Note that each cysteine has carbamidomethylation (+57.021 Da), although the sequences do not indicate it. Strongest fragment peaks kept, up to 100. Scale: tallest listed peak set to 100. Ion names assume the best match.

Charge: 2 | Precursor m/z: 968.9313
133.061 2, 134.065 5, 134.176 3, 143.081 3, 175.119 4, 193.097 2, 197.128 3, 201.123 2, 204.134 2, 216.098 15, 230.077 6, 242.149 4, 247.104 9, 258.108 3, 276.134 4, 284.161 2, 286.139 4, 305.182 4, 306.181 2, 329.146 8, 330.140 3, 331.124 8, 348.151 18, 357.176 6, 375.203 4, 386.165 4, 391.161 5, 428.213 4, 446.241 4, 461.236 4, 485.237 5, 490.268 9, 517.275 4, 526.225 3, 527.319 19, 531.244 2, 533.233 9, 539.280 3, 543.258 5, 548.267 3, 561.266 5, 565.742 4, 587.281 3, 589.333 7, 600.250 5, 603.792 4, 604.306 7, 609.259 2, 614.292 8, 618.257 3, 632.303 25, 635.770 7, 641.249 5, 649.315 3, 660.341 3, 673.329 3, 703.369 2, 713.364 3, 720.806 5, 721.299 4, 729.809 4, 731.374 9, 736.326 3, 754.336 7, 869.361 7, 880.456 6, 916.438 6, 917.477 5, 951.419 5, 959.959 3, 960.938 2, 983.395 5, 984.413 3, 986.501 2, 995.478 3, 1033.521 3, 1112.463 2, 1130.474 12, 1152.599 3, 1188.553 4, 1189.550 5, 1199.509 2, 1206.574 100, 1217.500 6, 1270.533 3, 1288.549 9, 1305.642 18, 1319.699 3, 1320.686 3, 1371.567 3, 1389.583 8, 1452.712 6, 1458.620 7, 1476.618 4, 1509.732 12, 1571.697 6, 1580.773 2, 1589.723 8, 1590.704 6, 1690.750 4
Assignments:
348.151 y3
1130.474 b10
247.104 y2
1288.549 b12
1589.723 b15
331.124 y3-NH3
1389.583 b13
1458.620 b14-H2O
869.361 b8
754.336 b7
635.770 b12-H2O 2+
1571.697 b15-H2O
230.077 y2-NH3
1217.500 b11
641.249 b6
983.395 b9
600.250 b11-H2O 2+
565.742 b10 2+
1690.750 b16
729.809 b14-H2O 2+
461.236 y4
1476.618 b14
1371.567 b13-H2O
1270.533 b12-H2O
548.267 y5
649.315 y6
330.140 y3-H2O
526.225 b5
736.326 b7-H2O
1199.509 b11-H2O
133.061 y1
609.259 b11 2+
531.244 y5-NH3
1112.463 b10-H2O
Suggested sequence: HTDATDIDNFSATSITNN (high, 99%)
Modifications: none
Share of listed intensity explained: 30%
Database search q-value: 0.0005
Residues whose order the peaks leave open: H1-T5

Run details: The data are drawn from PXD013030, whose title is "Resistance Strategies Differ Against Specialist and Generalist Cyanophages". Sample details: organism: Synechococcus; treatment: cyanophage infection. Protease for the digest: trypsin. Spectra were acquired by HCD fragmentation; the instrument was Q Exactive.